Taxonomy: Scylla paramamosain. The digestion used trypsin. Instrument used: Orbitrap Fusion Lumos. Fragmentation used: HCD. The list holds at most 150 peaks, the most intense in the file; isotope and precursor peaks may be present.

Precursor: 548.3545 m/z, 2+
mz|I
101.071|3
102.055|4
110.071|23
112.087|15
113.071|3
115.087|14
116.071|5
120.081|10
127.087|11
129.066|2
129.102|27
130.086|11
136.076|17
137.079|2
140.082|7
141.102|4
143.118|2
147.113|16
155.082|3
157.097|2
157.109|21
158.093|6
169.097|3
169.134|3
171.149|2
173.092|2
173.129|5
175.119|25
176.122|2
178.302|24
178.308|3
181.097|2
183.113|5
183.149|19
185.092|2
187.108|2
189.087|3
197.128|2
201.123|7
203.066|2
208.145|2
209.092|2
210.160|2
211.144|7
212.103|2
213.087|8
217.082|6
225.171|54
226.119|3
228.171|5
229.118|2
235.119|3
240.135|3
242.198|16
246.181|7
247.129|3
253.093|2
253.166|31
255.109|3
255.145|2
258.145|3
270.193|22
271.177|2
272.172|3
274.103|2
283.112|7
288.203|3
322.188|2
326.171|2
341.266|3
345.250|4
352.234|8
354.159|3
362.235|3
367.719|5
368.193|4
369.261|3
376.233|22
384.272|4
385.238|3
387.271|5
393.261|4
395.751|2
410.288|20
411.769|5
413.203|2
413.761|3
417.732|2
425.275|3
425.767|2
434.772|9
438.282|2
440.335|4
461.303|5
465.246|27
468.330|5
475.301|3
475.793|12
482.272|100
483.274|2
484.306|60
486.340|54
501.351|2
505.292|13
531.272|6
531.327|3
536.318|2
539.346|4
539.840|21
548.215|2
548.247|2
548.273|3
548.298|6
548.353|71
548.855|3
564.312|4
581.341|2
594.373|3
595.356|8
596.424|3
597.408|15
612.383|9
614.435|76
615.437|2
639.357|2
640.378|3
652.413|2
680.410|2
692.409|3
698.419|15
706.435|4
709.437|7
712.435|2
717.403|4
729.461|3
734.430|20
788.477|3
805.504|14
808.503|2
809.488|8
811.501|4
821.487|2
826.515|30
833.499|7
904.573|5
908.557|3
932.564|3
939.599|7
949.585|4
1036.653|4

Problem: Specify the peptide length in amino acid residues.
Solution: 9 residues.

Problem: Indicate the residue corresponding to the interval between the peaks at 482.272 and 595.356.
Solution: That is a gap of 113.084, so it matches leucine or isoleucine (L/I) (residue mass 113.084).

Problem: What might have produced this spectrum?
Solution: RIPDLRVVK
Estimated confidence: 99%

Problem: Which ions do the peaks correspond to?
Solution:
147.113 y1
246.181 y2
345.250 y3
501.351 y4
614.435 y5
729.461 y6
826.515 y7
413.761 y7++
939.599 y8
270.193 b2
482.272 b4
595.356 b5
376.233 b6++
425.767 b7++
475.301 b8++
129.102 y1-H2O
130.086 y1-NH3
228.171 y2-H2O
597.408 y5-NH3
712.435 y6-NH3
808.503 y7-H2O
809.488 y7-NH3
253.166 b2-NH3
465.246 b4-NH3
734.430 b6-NH3
367.719 b6-NH3++
833.499 b7-NH3
932.564 b8-NH3
242.198 a2
539.346 p-H2O++
539.840 p-NH3++
548.353 p++
183.149 int(IP-CO)
185.092 int(PD-CO)
201.123 int(DL-CO)
211.144 int(IP)
213.087 int(PD)
229.118 int(DL)
326.171 int(IPD)
369.261 int(LRV)
468.330 int(LRVV)
581.341 int(PDLRV)
680.410 int(PDLRVV)
112.087 immonium R-NH3
483.274 b4 iso1
548.855 p++ iso1
615.437 y5 iso1